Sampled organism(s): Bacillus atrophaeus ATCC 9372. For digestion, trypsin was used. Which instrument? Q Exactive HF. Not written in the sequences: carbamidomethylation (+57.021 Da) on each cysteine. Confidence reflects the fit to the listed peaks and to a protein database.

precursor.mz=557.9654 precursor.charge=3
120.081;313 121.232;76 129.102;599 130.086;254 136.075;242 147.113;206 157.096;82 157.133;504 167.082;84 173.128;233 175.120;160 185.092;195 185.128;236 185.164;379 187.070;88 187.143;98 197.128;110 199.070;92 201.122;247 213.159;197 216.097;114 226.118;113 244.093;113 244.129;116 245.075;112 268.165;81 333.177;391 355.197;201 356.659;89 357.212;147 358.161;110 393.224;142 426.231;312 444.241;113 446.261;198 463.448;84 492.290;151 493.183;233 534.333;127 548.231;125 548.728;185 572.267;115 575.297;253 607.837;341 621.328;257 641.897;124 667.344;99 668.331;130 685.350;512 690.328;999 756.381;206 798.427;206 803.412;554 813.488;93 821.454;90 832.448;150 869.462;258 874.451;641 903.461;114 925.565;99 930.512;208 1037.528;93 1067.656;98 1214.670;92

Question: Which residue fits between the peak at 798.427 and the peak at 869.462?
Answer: Delta = 71.035; match: alanine (A) (residue mass 71.037).

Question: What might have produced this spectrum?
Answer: ANKEELLAIDEIGEK
Probability correct: 0.99

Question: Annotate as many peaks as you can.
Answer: 147.113 (y1); 333.177 (y3); 446.261 (y4); 575.297 (y5); 690.328 (y6); 803.412 (y7); 874.451 (y8); 572.267 (b5); 685.350 (b6); 798.427 (b7); 869.462 (b8); 129.102 (y1-H2O); 130.086 (y1-NH3); 667.344 (b6-H2O); 668.331 (b6-NH3); 426.231 (b8-H2O^2); 358.161 (int(IDE))

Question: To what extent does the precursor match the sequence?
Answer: Expected m/z 557.9648; deviation +1.0 ppm.

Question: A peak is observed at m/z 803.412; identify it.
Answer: Peak at m/z 803.412, assigned y7: the last 7 residues (IDEIGEK), charge 1+.

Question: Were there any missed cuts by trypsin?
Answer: Count: 1. Location: after K3.

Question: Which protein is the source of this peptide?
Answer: DNA ligase (ligA, A0ABN3Z7M8), residues 536 to 550.